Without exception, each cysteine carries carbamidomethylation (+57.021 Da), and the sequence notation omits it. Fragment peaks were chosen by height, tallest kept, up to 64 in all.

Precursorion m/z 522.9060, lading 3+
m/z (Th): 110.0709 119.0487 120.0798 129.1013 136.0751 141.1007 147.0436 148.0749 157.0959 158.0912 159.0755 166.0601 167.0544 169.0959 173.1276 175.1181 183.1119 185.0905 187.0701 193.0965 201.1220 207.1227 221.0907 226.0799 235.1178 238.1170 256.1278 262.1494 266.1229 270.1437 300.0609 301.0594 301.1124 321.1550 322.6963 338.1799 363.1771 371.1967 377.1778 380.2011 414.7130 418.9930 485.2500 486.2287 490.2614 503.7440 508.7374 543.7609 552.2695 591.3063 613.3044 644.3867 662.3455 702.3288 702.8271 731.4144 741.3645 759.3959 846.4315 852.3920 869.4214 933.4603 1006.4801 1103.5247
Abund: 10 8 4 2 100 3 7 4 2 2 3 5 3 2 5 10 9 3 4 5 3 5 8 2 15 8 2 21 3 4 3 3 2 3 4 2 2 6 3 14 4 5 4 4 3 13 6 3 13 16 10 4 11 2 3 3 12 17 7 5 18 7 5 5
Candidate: YGENPHQQGAFYR
How sure: almost certain, 99%
Elemental formula: C70H95N21O21; Calculated monoisotopic mass: 1565.7011 Da; Mass error: -3.2 ppm; Share of listed intensity explained: 56%; Protein: Bifunctional purine biosynthesis protein PurH (purH, A0A0K2GBZ2); Species: Nitrospira moscoviensis
Fragment assignments: Imm-H at 110.0709; Imm-F at 120.0798; Imm-Y at 136.0751; y1-NH3 at 158.0912; int GE-CO at 159.0755; y1 at 175.1181; int GE at 187.0701; a2 at 193.0965; int PH-CO at 207.1227; b2 at 221.0907; int PH at 235.1178; int HQ at 266.1229; int GEN at 301.1124; y2-NH3 at 321.1550; y2 at 338.1799; int PHQ at 363.1771; y3 at 485.2500; y8++ at 503.7440; y9-NH3++ at 543.7609; y9++ at 552.2695; y5 at 613.3044; y12++ at 702.3288; y12++ M+1 at 702.8271; y6 at 741.3645; y7-NH3 at 852.3920; y7 at 869.4214; y8 at 1006.4801; y9 at 1103.5247

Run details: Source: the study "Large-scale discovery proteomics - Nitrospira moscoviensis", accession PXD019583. organism=Nitrospira moscoviensis. Enzyme: trypsin. The measurements were made on Q Exactive.